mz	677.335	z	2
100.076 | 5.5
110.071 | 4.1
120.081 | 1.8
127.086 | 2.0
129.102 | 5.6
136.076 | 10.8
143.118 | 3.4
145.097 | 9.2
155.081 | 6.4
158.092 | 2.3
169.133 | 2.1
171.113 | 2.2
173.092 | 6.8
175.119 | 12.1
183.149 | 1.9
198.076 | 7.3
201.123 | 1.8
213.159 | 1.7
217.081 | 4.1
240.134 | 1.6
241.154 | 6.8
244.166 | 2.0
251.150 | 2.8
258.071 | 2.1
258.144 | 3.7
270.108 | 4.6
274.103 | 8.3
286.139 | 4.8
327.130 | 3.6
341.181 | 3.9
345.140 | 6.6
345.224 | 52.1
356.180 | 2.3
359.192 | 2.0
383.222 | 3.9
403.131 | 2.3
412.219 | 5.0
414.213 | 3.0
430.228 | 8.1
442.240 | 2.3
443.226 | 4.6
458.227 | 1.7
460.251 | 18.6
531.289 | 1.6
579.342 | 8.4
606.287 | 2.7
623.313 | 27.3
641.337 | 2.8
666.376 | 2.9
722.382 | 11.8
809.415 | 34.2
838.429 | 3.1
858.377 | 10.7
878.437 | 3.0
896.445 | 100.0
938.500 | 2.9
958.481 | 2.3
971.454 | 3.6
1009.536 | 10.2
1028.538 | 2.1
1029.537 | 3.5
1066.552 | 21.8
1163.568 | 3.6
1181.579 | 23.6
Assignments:
175.119 → y1 +R
345.224 → y3 +GL
460.251 → y4 +N(+0.98)
623.313 → y5 +Y
722.382 → y6 +V
809.415 → y7 +S
896.445 → y8 +S
1009.536 → y9 +L
1066.552 → y10 +G
1181.579 → y11 +D
173.092 → b2 +AT
345.140 → b4 +DG
458.227 → b5 +L
158.092 → y1-17
442.240 → y4-18
443.226 → y4-17
606.287 → y5-17
878.437 → y8-18
1163.568 → y11-18
155.081 → b2-18
270.108 → b3-18
327.130 → b4-18
145.097 → a2
430.228 → a5
143.118 → internal GL-28
171.113 → internal GL
201.123 → internal LS
217.081 → internal TD
240.134 → internal GLS-18
258.144 → internal GLS
274.103 → internal TDG
286.139 → internal DGL
136.076 → immonium Y
Possible identities: {"ATDGLSSVYN(+0.98)GLR": "98%"}
Mods: deamidation on N10
Formula: C57H92N16O22
Cleavages seen: 10 of 12
Measured neutral mass: 1352.655 Da

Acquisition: Sample origin: Schistosoma mansoni. Sample conditions: material: esophageal fragment of adult worm; time: adult, 45 days after mouse infection. Enzymatic digestion was performed using trypsin. The instrument was Q Exactive HF.